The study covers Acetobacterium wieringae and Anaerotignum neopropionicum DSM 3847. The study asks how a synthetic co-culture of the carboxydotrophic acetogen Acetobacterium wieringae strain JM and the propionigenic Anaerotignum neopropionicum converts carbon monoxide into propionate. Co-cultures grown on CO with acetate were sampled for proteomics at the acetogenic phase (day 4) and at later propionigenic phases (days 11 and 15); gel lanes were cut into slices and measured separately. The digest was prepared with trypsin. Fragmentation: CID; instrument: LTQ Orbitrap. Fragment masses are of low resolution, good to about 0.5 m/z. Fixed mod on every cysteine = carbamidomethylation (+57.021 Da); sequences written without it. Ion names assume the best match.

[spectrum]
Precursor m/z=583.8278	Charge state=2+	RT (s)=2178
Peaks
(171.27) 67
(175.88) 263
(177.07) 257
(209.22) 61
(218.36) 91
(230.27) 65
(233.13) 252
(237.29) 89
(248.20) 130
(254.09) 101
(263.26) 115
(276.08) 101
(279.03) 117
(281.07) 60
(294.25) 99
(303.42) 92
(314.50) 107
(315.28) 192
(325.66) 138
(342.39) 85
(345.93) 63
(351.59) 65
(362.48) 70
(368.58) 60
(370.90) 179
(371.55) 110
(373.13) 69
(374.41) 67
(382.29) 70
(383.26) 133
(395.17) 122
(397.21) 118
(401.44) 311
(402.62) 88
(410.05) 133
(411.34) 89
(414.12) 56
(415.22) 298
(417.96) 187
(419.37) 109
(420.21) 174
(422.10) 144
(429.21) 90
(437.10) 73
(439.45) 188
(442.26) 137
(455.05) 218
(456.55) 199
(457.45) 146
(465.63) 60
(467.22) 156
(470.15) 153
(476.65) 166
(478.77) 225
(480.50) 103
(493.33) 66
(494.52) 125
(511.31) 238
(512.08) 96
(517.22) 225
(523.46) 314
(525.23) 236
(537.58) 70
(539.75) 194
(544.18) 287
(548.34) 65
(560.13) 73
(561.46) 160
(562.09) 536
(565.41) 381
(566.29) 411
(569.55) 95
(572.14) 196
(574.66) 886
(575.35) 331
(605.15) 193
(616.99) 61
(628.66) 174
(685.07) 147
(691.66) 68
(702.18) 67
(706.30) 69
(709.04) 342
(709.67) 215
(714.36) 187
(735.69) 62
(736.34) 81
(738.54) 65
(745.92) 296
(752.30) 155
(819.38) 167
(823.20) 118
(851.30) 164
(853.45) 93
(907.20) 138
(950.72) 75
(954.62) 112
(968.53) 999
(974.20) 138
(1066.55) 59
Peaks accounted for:
y_2 +TK 248.20
y_5 +FPI 605.15
y_6 +F 752.30
y_7 +T 853.45
y_8 +D 968.53
b_4 415.22
b_5 +F 562.09
b_6 +F 709.04
b_4-H2O 397.21
b_5-H2O 544.18
precursor-H2O++ 574.66
Peptide: VVDTFFPITK (99%)
Mods: none | Formula: C57H87N11O15 | Theoretical neutral mass: 1165.6383 Da | Intensity explained: 25% | Cleavages seen: 6 of 9 | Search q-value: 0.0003 | From protein: V-type ATP synthase alpha chain (ntpA, A0A136WD36) | Taxon: Anaerotignum neopropionicum | Order taken from the database: P7-I8, T9-K10